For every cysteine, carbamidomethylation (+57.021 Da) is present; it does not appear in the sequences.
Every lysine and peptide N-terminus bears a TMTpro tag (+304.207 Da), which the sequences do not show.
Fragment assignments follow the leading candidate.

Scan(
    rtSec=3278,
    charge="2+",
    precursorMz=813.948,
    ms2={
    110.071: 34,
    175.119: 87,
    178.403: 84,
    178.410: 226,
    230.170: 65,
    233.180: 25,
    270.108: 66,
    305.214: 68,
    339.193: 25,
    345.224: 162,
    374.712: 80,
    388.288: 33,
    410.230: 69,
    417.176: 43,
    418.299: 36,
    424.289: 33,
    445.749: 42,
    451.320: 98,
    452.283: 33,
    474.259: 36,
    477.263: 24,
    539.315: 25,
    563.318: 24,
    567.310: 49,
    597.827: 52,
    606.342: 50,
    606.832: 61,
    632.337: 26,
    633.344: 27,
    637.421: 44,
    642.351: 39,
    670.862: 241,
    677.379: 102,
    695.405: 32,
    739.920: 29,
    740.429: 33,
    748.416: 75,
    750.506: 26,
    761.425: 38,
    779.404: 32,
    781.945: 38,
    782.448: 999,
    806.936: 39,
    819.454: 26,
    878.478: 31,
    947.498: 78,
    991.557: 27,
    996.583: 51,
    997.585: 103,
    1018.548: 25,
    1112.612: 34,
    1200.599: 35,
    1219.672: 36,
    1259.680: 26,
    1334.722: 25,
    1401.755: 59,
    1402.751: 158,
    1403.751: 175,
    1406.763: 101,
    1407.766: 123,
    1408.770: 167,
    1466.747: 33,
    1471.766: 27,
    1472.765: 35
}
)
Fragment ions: y1+ 175.12; whole tag 305.21; y3+ 345.22; a1+ 424.29; b1+ 452.28; a2+ 539.32; b2+ 567.31; parent-CH4SO++ 781.95; y9-CH4SO+ 996.58
Possible sequences: {"FDM[Oxidation]VQLIDVAR": "90%"}
Modified residues: oxidation on M3; Cleavages seen: 4 of 10; Protein: Serine/threonine-protein kinase A-Raf (ARAF, P10398); Neutral mass: 1625.881 Da; Residues whose order the peaks leave open: M3-D8, V9-A10

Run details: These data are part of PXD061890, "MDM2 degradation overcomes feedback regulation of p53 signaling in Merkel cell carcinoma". The sample derives from Homo sapiens. Digestion: trypsin. Instrument used: Orbitrap Fusion Lumos. Fragmentation used: HCD.